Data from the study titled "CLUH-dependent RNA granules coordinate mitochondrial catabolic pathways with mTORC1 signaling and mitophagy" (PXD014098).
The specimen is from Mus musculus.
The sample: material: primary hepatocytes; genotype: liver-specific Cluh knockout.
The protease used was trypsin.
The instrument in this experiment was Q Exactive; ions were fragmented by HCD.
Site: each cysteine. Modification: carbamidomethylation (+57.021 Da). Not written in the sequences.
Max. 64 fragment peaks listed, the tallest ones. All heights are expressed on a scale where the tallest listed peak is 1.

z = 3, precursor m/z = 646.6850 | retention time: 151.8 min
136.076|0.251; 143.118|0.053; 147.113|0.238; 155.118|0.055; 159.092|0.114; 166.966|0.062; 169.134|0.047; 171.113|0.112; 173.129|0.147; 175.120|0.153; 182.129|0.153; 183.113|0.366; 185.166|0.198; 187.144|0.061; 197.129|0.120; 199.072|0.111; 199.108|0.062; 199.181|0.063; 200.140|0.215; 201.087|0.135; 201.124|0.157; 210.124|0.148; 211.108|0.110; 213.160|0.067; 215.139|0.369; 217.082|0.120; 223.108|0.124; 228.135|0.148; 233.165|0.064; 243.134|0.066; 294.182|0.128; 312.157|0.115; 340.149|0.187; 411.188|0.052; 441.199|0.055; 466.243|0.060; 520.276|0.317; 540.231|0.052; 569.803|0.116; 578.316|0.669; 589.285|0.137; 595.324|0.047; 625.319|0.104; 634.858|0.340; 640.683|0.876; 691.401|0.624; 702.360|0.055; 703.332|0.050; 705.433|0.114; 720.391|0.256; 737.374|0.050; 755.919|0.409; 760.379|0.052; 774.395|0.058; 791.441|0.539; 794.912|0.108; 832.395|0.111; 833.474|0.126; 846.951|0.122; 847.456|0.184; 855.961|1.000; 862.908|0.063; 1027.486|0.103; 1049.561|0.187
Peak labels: 175.120 -> y_1, 578.316 -> y_9²⁺, 634.858 -> y_10²⁺, 691.401 -> y_11²⁺, 755.919 -> y_12²⁺, 791.441 -> y_13²⁺, 855.961 -> y_14²⁺, 228.135 -> b_2, 569.803 -> y_9-NH3²⁺, 846.951 -> y_14-H2O²⁺, 847.456 -> y_14-NH3²⁺, 210.124 -> b_2-H2O, 211.108 -> b_2-NH3, 340.149 -> b_3-NH3, 411.188 -> b_4-NH3, 540.231 -> b_5-NH3, 200.140 -> a_2, 640.683 -> precursor-H2O³⁺, 143.118 -> int GL-CO, 171.113 -> int GL, 201.087 -> int EA, 215.139 -> int EL-CO, 243.134 -> int EL
Likeliest peptide: QVEAELLPCLRHFGLR (confidence 0.90)
Calculated monoisotopic mass: 1937.0305 Da
Cleavages seen: 7 of 15
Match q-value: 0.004
Source protein: Aflatoxin B1 aldehyde reductase member 2 (Akr7a2, Q8CG76)
Neutral mass: 1937.033 Da
Order taken from the database: Q1-V2, P8-L15